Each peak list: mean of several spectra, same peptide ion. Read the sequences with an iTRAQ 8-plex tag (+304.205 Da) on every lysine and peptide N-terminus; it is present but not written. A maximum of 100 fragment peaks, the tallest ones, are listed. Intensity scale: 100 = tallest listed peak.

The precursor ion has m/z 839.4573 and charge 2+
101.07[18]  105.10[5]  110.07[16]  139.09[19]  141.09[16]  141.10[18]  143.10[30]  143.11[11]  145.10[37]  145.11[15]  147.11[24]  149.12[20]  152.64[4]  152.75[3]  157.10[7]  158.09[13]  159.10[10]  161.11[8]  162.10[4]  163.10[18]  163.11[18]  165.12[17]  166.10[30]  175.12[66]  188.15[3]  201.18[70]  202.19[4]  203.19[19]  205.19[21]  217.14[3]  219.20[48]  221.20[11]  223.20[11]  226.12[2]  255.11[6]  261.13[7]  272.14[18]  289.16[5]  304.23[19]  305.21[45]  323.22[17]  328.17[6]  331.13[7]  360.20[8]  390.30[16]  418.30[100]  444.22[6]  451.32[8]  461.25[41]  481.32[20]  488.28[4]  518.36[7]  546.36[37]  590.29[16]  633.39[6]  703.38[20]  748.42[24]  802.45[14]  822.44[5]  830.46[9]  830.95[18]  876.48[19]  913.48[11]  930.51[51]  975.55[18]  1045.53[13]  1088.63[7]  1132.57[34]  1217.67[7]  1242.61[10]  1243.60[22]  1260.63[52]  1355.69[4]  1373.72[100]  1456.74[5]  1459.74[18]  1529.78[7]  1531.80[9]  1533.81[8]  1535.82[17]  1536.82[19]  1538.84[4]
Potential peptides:
1) LQSDQVLETANR (confident, 99%)
PTMs: only the fixed ones
Formula: C63[13C]7H120N21[15N]O25
Calculated mass: 1676.9000 Da
Intensity explained: 48%
Backbone bonds with an ion: 11 of 11
Protein match: Cellulose synthase operon protein C (bcsC, P37650)
Organism: Escherichia coli
Fragment annotation: {"101.07": "Imm-Q", "158.09": "y1-NH3", "175.12": "y1", "272.14": "y2-NH3", "289.16": "y2", "305.21": "cleaved tag", "331.13": "QSD internal", "360.20": "y3", "390.30": "a1", "418.30": "b1", "444.22": "y4-NH3", "461.25": "y4", "518.36": "a2", "546.36": "b2", "590.29": "y5", "633.39": "b3", "703.38": "y6", "748.42": "b4", "802.45": "y7", "830.46": "precursor-H2O++", "830.95": "precursor-NH3++", "876.48": "b5", "913.48": "y8-NH3", "930.51": "y8", "975.55": "b6", "1045.53": "y9", "1088.63": "b7", "1132.57": "y10", "1217.67": "b8", "1242.61": "y11-H2O", "1243.60": "y11-NH3", "1260.63": "y11"}

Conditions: The analysed material came from Escherichia coli. MS/MS fragmentation: HCD.